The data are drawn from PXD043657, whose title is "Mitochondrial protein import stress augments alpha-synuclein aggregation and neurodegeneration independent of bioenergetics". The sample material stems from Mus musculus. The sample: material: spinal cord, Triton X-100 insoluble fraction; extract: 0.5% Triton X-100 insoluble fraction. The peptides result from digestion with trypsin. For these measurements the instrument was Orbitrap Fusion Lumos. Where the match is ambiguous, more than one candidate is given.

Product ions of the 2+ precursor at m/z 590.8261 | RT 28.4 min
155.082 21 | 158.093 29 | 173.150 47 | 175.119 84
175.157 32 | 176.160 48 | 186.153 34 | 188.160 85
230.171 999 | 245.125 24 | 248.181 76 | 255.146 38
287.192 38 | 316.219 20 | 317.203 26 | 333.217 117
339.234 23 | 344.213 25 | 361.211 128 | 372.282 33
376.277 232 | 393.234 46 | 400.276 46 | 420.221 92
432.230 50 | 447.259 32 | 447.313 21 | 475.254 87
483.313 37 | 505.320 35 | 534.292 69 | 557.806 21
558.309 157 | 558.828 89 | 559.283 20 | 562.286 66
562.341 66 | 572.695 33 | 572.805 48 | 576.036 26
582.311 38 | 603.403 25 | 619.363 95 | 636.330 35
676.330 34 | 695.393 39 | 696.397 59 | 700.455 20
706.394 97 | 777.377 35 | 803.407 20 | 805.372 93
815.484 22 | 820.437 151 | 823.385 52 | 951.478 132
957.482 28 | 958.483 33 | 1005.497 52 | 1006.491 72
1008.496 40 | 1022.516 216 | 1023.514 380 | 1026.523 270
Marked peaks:
- y1, 376.277
- y2, 505.320
- y3, 562.341
- y4, 619.363
- y5, 706.394
- y6, 820.437
- b1, 361.211
- b2, 475.254
- b3, 562.286
- b5, 676.330
- b6, 805.372
- y6-17, 803.407
- a1, 333.217
- a2, 447.259
- a3, 534.292
- a6, 777.377
- prec-17^2+, 582.311
- cleaved tag, 230.171
Best candidate: (tmt)-MNSGGEK(tmt), 99%
Modified residues: a TMT 6/10/11-plex tag on the N-terminus and a TMT 6/10/11-plex tag on K7
Precursor error: +4.5 ppm
Backbone bonds with an ion: 6 of 6
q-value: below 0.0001
Protein: Rap guanine nucleotide exchange factor 4 (Rapgef4, Q9EQZ6)